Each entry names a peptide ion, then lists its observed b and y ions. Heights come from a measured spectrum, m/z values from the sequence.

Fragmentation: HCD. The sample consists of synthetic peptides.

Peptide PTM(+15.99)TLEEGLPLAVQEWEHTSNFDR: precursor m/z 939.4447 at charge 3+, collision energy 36
```
175.119 (844) <y1>
199.108 (193) <b2>
447.191 (222) <b4>
638.289 (180) <y5>
739.337 (378) <y6>
774.347 (125) <y12++>
876.396 (999) <y7>
914.934 (643) <y15++>
988.466 (224) <b9>
1005.438 (426) <y8>
1191.518 (462) <y9>
1320.560 (376) <y10>
1448.619 (512) <y11>
1828.861 (139) <y15>
```

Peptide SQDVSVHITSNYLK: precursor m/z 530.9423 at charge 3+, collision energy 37
```
147.113 (596) <y1>
216.098 (648) <b2>
260.197 (353) <y2>
331.125 (177) <b3>
423.260 (131) <y3>
430.193 (18) <b4>
484.246 (14) <b9++>
488.267 (778) <y8++>
517.225 (13) <b5>
537.303 (79) <y4>
537.801 (96) <y9++>
581.317 (230) <y10++>
624.335 (229) <y5>
630.851 (92) <y11++>
666.315 (17) <b12++>
688.364 (215) <y12++>
725.383 (999) <y6>
752.394 (82) <y13++>
838.467 (773) <y7>
866.437 (11) <b8>
975.526 (542) <y8>
1054.516 (14) <b10>
1074.594 (60) <y9>
1161.626 (90) <y10>
1168.559 (17) <b11>
```

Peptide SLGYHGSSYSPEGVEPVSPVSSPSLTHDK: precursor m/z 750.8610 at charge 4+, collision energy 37
```
147.113 (60) <y1>
201.123 (192) <b2>
258.145 (125) <b3>
262.140 (167) <y2>
399.199 (629) <y3>
421.208 (70) <b4>
442.727 (46) <y8++>
486.243 (36) <y9++>
500.246 (441) <y4>
520.228 (61) <b10++>
535.777 (21) <y10++>
558.267 (308) <b5>
568.754 (75) <b11++>
584.304 (308) <y11++>
613.330 (137) <y5>
615.289 (168) <b6>
627.820 (255) <y12++>
633.275 (47) <b12++>
661.786 (64) <b13++>
677.354 (14) <y13++>
700.362 (218) <y6>
702.321 (231) <b7>
725.880 (168) <y14++>
789.353 (216) <b8>
797.415 (999) <y7>
884.447 (326) <y8>
917.418 (22) <b18++>
952.416 (219) <b9>
971.479 (932) <y9>
981.494 (22) <y19++>
1039.448 (562) <b10>
1070.548 (177) <y10>
1167.600 (687) <y11>
1254.632 (317) <y12>
1265.543 (61) <b12>
1322.565 (154) <b13>
1353.701 (46) <y13>
1421.633 (29) <b14>
1450.754 (98) <y14>
1550.676 (35) <b15>
```

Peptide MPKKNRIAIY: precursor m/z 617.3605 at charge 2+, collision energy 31
```
182.081 (506) <y1>
229.101 (94) <b2>
295.165 (87) <y2>
357.195 (104) <b3>
378.221 (47) <b6++>
434.763 (41) <b7++>
470.281 (367) <b8++>
485.290 (29) <b4>
503.314 (404) <y8++>
526.823 (501) <b9++>
551.840 (999) <y9++>
635.388 (55) <y5>
749.430 (310) <y6>
755.435 (25) <b6>
877.525 (571) <y7>
939.556 (117) <b8>
1005.620 (355) <y8>
1052.640 (21) <b9>
1102.673 (264) <y9>
```

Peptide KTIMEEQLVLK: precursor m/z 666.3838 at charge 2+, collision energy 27
```
147.113 (354) <y1>
230.150 (165) <b2>
260.197 (346) <y2>
343.234 (151) <b3>
359.265 (110) <y3>
472.349 (63) <y4>
474.274 (100) <b4>
551.812 (99) <y9++>
600.408 (71) <y5>
602.336 (48) <y10++>
603.317 (87) <b5>
729.451 (166) <y6>
732.360 (63) <b6>
858.493 (368) <y7>
860.418 (139) <b7>
973.502 (289) <b8>
989.534 (697) <y8>
1072.571 (577) <b9>
1102.618 (777) <y9>
1185.655 (353) <b10>
1203.665 (999) <y10>
```

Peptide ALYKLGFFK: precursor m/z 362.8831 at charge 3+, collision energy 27
```
147.113 (236) <y1>
185.128 (145) <b2>
294.181 (274) <y2>
370.229 (229) <y6++>
441.250 (101) <y3>
451.760 (586) <y7++>
498.271 (314) <y4>
508.302 (195) <y8++>
611.355 (999) <y5>
739.450 (489) <y6>
902.513 (96) <y7>
```

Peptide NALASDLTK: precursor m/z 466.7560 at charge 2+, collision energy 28
```
147.113 (47) <y1>
186.087 (393) <b2>
248.160 (102) <y2>
299.171 (251) <b3>
361.245 (73) <y3>
370.208 (16) <b4>
374.216 (29) <y7++>
409.735 (6) <y8++>
476.271 (46) <y4>
563.304 (284) <y5>
634.341 (999) <y6>
747.425 (878) <y7>
818.462 (85) <y8>
```

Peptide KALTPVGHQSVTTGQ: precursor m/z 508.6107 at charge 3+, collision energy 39
```
147.076 (999) <y1>
200.139 (119) <b2>
204.098 (521) <y2>
256.166 (13) <b5++>
305.146 (68) <y3>
313.223 (128) <b3>
402.740 (100) <b8++>
414.271 (243) <b4>
466.769 (276) <b9++>
505.262 (12) <y5>
510.285 (425) <b10++>
559.819 (47) <b11++>
592.294 (34) <y6>
606.304 (115) <y12++>
610.392 (24) <b6>
667.414 (57) <b7>
804.473 (136) <b8>
932.531 (20) <b9>
1019.563 (17) <b10>
```